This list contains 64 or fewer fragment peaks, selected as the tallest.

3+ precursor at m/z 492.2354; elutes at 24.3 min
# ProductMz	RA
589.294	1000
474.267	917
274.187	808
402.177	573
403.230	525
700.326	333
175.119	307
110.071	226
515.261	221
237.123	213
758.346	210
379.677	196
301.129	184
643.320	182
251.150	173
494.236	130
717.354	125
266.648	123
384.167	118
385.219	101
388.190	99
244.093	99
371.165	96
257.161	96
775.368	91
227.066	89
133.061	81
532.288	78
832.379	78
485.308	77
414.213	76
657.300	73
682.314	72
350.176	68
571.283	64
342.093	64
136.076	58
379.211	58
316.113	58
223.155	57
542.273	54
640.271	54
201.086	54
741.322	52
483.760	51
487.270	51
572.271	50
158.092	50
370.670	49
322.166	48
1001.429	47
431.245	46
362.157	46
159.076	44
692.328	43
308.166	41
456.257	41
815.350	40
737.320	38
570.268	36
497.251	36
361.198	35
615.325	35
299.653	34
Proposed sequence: TYHLQDQDAEVR
Confidence: 99%
Other possibilities: none found
Theoretical neutral mass: 1473.6848 Da
Error: -0.3 ppm
Explained intensity: 86%
Precursor neutral mass: 1473.684 Da
Residues the ladder does not order: T1-H3
Ions assigned: 110.071: imm(H), 136.076: imm(Y), 158.092: y1-NH3, 175.119: y1, 201.086: int(AE), 223.155: int(HL-CO), 237.123: a2, 244.093: int(QD), 251.150: int(HL), 257.161: y2-NH3, 274.187: y2, 301.129: int(YH), 316.113: int(DAE), 322.166: b5^2, 350.176: y6-H2O^2, 370.670: b6-H2O^2, 371.165: b6-NH3^2, 379.211: int(HLQ), 379.677: b6^2, 384.167: b3-H2O, 385.219: y3-H2O, 402.177: b3, 403.230: y3, 414.213: int(YHL), 456.257: y4-H2O, 474.267: y4, 487.270: a4, 494.236: int(HLQD), 497.251: b4-H2O, 515.261: b4, 542.273: int(YHLQ), 571.283: y5-H2O, 572.271: y5-NH3, 589.294: y5, 615.325: a5, 643.320: b5, 700.326: y6-NH3, 717.354: y6, 741.322: b6-NH3, 758.346: b6, 815.350: y7-NH3, 832.379: y7, 1001.429: b8

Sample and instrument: Conditions of this sample: run type: standard. These are HCD spectra. Sample: chemically synthesised peptides.